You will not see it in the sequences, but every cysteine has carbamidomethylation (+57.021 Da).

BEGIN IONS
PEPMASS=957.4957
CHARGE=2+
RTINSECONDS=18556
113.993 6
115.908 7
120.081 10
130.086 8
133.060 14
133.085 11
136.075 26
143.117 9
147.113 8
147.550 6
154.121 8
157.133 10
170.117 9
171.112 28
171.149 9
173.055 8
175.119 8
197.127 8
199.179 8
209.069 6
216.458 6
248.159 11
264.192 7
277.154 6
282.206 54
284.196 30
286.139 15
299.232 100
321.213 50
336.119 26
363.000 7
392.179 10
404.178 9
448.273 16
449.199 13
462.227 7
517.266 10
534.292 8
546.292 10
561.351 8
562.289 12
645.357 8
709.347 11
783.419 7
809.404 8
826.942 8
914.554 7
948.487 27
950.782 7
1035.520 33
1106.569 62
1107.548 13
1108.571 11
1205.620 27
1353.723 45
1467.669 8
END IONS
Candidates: {"VALYDFVASGDNTLSITK": 0.99}
Modifications: none; Molecular formula: C86H136N20O29; Mass error: -0.7 ppm; Order taken from the database: V1-A2, Y4-D5, G10-T13, S15-I16
Peak labels:
1106.569,y11
1035.520,y10
284.196,b3
171.112,b2
948.487,y9
1205.620,y12
136.075,immonium Y
448.273,y4
562.289,b5
709.347,b6
248.159,y2
392.179,int(LYD)
120.081,immonium F
143.117,a2
147.113,y1
534.292,a5
561.351,y5
130.086,y1-NH3

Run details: This one is from Homo sapiens. The sample: extract: multidrug inhibitor bead kinase enrichment; method: 2 m monolithic silica-C18 column, Q Exactive. For these spectra the fragmentation method was HCD.